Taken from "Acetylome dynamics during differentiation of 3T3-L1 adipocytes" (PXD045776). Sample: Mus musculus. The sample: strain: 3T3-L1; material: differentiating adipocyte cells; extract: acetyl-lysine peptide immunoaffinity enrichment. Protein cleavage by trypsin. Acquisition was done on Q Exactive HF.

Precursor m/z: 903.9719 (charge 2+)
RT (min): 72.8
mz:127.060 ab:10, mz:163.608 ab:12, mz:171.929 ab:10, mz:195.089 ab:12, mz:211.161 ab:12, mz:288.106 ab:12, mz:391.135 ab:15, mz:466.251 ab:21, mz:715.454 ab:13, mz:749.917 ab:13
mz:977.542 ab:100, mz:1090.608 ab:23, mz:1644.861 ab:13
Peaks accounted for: 466.251 [y4] | 977.542 [y8] | 1090.608 [y9 +L] | 195.089 [int(HG)]
Candidate: NVC(cam)TELLPIMK(ac)PHGR
Match confidence: 0.60
Observed mass: 1805.929 Da